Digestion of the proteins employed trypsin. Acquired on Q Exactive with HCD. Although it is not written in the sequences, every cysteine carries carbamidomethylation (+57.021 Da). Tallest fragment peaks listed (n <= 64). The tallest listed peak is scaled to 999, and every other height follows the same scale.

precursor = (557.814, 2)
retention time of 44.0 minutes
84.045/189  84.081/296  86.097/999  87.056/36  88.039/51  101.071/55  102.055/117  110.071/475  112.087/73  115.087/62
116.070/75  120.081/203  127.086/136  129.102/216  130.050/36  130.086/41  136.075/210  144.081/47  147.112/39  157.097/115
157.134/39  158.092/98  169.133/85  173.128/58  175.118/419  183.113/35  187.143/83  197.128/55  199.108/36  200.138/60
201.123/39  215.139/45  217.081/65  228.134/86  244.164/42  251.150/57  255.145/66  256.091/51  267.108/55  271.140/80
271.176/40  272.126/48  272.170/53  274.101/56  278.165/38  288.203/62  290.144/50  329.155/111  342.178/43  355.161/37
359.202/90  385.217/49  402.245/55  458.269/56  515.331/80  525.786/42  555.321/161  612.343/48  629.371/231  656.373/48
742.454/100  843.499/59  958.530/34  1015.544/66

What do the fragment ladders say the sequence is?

The uncharged mass of the precursor at m/z 557.814 (2+) is 1113.613 Da.

From the C-terminus, the y series, with water plus one proton (19.018) as its origin:
y1 175.118: +156.100 = R
y2 288.203: +113.085 = L/I
y3 402.245: +114.042 = N
y4 515.331: +113.086 = L/I
y5 629.371: +114.040 = N
y6 742.454: +113.083 = L/I
y7 843.499: +101.045 = T
y8 958.530: +115.031 = D
y9 1015.544: +57.014 = G
From: last y ion; to: whole peptide (MH+); difference: 99.08 = V

Reading the b ions from the N-terminus, with a proton (1.007) as the start:
b(n) 157.097: +156.090 = perhaps R, or G + V (order unknown)
b(n) 272.126: +115.029 = D

Match: VGDTINLNLR, calculated mass 1113.614 Da. The steps do not tell L from I, so the letters chosen there are not shown by the ladders.

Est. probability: 0.99
Peak identities:
86.097 imm(L/I)
87.056 imm(N)
88.039 imm(D)
112.087 imm(R-NH3)
129.102 a2
157.097 b2
158.092 y1-NH3
175.118 y1
187.143 internal-TI-CO
197.128 internal-TI-H2O
200.138 internal-IN-CO
215.139 internal-TI
217.081 internal-DT
228.134 internal-IN
256.091 internal-GDT-H2O
271.176 y2-NH3
272.126 b3
274.101 internal-GDT
288.203 y2
342.178 internal-NLN
355.161 b4-H2O
385.217 y3-NH3
402.245 y3
515.331 y4
612.343 y5-NH3
629.371 y5
742.454 y6
843.499 y7
958.530 y8
1015.544 y9